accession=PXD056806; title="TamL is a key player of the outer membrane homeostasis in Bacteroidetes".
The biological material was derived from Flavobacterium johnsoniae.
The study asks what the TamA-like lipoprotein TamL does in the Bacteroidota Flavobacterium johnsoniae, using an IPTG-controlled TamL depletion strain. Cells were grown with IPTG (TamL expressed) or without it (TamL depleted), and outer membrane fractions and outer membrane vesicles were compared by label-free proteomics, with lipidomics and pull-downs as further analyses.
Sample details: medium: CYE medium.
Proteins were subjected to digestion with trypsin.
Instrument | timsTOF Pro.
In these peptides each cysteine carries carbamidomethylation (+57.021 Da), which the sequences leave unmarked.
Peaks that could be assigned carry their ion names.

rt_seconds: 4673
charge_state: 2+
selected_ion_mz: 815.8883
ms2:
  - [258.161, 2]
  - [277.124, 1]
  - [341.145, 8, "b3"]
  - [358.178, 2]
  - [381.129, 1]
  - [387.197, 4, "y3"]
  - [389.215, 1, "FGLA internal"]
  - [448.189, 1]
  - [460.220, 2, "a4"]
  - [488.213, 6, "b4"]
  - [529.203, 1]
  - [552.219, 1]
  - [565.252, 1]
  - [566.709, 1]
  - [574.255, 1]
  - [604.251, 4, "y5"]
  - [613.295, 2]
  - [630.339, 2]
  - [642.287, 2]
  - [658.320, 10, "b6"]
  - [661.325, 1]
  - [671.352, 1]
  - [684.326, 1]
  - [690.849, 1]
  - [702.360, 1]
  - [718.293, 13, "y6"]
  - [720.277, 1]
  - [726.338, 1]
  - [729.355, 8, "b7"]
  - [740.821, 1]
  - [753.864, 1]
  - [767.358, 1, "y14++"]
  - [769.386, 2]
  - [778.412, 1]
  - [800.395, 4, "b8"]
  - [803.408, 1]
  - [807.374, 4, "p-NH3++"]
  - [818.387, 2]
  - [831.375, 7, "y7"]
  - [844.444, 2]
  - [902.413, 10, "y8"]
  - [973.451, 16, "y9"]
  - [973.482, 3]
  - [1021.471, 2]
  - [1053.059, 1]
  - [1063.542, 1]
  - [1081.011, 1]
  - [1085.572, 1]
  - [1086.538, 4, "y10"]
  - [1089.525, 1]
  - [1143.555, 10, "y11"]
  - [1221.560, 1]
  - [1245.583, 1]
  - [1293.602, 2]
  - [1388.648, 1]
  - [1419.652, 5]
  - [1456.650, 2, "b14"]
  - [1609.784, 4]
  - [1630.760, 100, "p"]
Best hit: PNEFGLAALNGCPDR
Posterior probability: 99%
Mods: only the fixed ones | Error: +3.1 ppm | Cleavages seen: 11 of 14 | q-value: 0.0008 | Protein match: Thrombospondin type 3 repeat-containing protein (SAMN05444388_109118, A0A1M5S404) | Location: 261-275 | Protein's organism: Flavobacterium johnsoniae | Measured neutral mass: 1629.762 Da | Cleavage: one end was not made by the enzyme | Order not fixed by the main ion series: N2-E3, G11-C12, P13-D14